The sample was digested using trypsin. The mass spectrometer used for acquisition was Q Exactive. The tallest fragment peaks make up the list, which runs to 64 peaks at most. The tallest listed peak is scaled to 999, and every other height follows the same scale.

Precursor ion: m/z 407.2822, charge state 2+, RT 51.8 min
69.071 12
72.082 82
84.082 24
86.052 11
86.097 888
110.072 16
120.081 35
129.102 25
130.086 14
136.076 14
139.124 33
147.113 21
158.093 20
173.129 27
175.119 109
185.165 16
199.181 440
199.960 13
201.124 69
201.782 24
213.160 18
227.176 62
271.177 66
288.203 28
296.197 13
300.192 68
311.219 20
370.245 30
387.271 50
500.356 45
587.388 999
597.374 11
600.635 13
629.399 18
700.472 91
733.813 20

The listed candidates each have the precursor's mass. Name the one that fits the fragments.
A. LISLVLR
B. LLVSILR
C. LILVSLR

Answer: A
Ion types: b and y; matched: 7 for A, 5 for B and 5 for C.

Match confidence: probable, 95%
Assignments: 175.119 y1; 288.203 y2; 387.271 y3; 500.356 y4; 587.388 y5; 700.472 y6; 227.176 b2; 158.093 y1-NH3; 271.177 y2-NH3; 370.245 y3-NH3; 296.197 b3-H2O; 199.181 a2; 173.129 int(IS-CO); 185.165 int(LV-CO); 201.124 int(IS); 213.160 int(LV); 300.192 int(SLV); 72.082 immonium V; 86.097 immonium L/I